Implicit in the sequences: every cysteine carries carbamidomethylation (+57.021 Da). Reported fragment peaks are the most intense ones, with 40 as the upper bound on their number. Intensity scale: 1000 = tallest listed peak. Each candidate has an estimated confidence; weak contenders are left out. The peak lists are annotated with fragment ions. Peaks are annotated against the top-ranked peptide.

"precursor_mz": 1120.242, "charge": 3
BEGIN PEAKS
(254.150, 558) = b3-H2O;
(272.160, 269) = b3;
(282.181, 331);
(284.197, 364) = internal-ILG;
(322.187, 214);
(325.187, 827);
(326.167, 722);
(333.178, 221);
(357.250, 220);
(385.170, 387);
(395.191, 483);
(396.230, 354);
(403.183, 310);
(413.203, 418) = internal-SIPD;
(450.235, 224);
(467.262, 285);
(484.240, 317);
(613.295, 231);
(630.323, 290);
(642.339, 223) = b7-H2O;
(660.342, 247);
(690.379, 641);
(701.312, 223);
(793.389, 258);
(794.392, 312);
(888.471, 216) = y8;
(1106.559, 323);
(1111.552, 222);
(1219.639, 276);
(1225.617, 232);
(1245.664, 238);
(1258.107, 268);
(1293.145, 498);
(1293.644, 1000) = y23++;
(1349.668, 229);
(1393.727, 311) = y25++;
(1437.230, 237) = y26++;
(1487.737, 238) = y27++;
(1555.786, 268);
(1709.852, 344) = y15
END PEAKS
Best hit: LTGLTSSIPDMILGHLFSQ(+0.98)EELSGNSELIQK (tentative); LTGLTSSIPDMILGHLFSQEELSGN(+0.98)SELIQK (speculative)
Neutral mass: 3357.704 Da

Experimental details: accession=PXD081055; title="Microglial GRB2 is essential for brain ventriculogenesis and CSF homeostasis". Biological source: Mus musculus. Sample details: material: whole brain; genotype: wild type (Grb2 fl/fl control). Peptides were generated by digestion with trypsin. Recorded with HCD fragmentation (instrument: Q Exactive Plus).